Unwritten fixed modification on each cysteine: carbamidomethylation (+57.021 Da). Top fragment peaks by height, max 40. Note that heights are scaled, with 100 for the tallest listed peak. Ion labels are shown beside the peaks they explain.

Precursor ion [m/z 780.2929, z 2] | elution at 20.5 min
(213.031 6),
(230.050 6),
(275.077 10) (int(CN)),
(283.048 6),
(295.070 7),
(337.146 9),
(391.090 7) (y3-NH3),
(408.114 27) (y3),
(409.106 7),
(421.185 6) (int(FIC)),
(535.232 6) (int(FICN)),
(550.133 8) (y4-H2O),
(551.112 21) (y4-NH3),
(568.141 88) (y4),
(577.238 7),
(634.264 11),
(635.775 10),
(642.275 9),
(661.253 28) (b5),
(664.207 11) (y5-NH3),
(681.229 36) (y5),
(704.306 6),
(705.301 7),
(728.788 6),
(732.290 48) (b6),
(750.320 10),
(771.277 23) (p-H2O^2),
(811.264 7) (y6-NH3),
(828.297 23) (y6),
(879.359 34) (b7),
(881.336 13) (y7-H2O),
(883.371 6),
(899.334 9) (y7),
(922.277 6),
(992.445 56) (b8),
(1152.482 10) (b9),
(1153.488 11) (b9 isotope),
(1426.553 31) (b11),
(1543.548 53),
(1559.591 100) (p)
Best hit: NKECEAFICNCD, probability 99%
Modifications: only the fixed ones
Calculated monoisotopic mass: 1558.5850 Da
Error: -8.8 ppm
Intensity explained: 78%
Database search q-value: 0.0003
Source protein: Phospholipase A2 (PLA2G1B, P04054)
Location: 110-121
Measured neutral mass: 1558.571 Da
Termini: one end was not made by the enzyme
Order not shown by the fragments: N1-E5, N10-C11

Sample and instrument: The peptides result from digestion with trypsin.